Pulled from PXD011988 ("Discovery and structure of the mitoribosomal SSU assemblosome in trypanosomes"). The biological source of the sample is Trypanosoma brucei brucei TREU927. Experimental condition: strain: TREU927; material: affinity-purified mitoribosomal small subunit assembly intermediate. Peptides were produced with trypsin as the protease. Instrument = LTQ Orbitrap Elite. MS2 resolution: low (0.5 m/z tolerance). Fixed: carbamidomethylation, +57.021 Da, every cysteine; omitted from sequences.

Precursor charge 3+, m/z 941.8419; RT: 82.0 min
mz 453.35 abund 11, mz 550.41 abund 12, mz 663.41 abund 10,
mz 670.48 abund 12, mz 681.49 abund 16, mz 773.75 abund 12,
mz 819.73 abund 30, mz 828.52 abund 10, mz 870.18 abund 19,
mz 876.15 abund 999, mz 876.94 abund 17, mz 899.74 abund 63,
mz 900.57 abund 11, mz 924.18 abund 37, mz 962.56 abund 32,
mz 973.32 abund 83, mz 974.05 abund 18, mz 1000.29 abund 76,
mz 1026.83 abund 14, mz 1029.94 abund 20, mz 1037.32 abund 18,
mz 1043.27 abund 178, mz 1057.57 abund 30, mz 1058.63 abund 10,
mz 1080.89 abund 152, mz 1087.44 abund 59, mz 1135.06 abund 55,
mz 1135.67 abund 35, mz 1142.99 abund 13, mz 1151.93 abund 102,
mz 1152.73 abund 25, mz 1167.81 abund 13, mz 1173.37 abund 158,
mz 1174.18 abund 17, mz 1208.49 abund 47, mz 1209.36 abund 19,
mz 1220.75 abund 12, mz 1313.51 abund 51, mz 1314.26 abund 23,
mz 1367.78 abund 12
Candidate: VVPLIENLFCGQISSFVSTN[Deamidated]QTLKK
Match confidence: 0.25
Runners-up: VVPLIEN[Deamidated]LFCGQISSFVSTNQTLKK 0.20; VVPLIENLFCGQ[Deamidated]ISSFVSTNQTLKK 0.20; VVPLIENLFCGQISSFVSTNQ[Deamidated]TLKK 0.10; none of these 0.25
Too few site-determining ions to place the modification firmly.
Neutral mass: 2822.504 Da
Fragment annotation for the leading candidate: 876.15: y23³⁺, 1151.93: y20²⁺, 973.32: y17²⁺, 1087.44: y19²⁺, 1313.51: y23²⁺, 1208.49: y21²⁺